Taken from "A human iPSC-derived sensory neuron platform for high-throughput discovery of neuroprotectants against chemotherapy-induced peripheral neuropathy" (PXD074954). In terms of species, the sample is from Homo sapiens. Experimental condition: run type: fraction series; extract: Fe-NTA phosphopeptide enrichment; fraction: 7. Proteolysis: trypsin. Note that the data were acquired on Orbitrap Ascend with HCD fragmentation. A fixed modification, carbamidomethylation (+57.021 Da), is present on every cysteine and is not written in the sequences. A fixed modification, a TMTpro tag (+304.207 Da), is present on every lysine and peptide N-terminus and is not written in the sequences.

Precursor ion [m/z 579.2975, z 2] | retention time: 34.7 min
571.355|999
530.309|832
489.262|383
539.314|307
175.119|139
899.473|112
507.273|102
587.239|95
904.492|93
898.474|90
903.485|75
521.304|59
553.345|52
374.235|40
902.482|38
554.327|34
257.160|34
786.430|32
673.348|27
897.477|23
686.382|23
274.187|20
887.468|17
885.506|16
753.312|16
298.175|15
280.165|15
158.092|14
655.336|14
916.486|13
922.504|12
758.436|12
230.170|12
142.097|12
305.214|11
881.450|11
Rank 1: S(ph)DPSIVR (high, 99%)
Calculated mass: 1156.5814 Da | Mass error: -0.8 ppm | Matched intensity: 73% | Residues whose order the peaks leave open: P3-I5
Fragment assignments: y1+ at 175.119; y2+ at 274.187; y5+ at 571.355; y6+ at 686.382; b2+ at 587.239; y1-NH3+ at 158.092; y2-NH3+ at 257.160; y5-H2O+ at 553.345; y5-NH3+ at 554.327; b2-H3PO4+ at 489.262; b4-H3PO4+ at 673.348; b4-H2O+ at 753.312; b5-H3PO4+ at 786.430; b6-H3PO4+ at 885.506; precursor-H3PO4++ at 530.309; int PSI-H2O at 280.165; int PSI at 298.175; intact tag at 305.214